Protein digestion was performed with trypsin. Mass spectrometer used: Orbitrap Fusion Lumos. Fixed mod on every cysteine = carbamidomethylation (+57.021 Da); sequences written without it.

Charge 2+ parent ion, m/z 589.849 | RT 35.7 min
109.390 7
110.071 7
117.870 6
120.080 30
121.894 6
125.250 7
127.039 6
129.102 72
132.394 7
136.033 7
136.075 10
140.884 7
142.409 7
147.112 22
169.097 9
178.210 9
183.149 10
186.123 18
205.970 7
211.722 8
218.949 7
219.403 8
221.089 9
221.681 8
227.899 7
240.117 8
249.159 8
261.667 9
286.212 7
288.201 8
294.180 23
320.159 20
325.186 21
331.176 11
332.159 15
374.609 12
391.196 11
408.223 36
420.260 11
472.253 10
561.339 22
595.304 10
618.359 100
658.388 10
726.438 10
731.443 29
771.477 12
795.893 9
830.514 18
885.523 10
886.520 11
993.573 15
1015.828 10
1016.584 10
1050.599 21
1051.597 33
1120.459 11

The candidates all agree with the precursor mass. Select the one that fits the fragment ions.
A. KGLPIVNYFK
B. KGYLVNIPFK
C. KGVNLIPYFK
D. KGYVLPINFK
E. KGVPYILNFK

It's D: KGYVLPINFK. Matched b and y fragment ions: 6 for A, 9 for B, 6 for C, 13 for D and 9 for E.

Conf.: 0.99
Peak identities:
y1 +K 147.112
y2 +F 294.180
y3 +N 408.223
y5 +PI 618.359
y6 +L 731.443
y7 +V 830.514
y8 +Y 993.573
y9 +G 1050.599
b2 +KG 186.123
b5 +YVL 561.339
b6 +P 658.388
b7 +I 771.477
b8 +N 885.523
y1-H2O 129.102
y3-NH3 391.196
b2-NH3 169.097
b3-H2O 331.176
b3-NH3 332.159
int GY 221.089
int GYV 320.159
int PIN 325.186
int PINF 472.253
immonium F 120.080
immonium Y 136.075
b8 iso1 886.520